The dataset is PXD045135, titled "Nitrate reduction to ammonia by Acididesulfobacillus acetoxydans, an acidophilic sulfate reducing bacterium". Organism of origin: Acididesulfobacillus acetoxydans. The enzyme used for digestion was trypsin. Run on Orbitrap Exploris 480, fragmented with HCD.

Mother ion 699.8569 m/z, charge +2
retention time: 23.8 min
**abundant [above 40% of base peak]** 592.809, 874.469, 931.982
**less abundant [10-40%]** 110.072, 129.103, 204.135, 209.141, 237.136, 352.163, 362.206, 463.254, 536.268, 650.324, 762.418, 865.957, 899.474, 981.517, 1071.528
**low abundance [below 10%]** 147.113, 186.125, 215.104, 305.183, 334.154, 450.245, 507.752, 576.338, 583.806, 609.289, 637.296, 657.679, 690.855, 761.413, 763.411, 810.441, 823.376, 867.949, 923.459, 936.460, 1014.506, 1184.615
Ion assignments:
  592.81 y11++
  110.07 imm H
  1071.53 y10
  129.10 y1-H2O
  762.42 y7
  650.32 y12++
  536.27 y10++
  463.25 y5
  204.14 y2
  362.21 y4
  899.47 y8
  576.34 y6
  823.38 b7
  690.86 parent-H2O++
  936.46 b8
  215.10 b2
  637.30 b6
  147.11 y1
  450.25 y8++
  1184.62 y11
  583.81 y11-H2O++
  186.13 y2-H2O
  305.18 y3
  1014.51 y9
  507.75 y9++
Shortlist:
1) VDIGDHWLTGTGK (0.99)
PTMs: none
Chemical formula: C62H95N17O20
Mass error: +3.8 ppm
Matched intensity: 50%
Protein match: Glycosyltransferase RgtA/B/C/D-like domain-containing protein (DEACI_0191, A0A8S0Y1K5)
Location: 654-666
Protein's organism: Acididesulfobacillus acetoxydans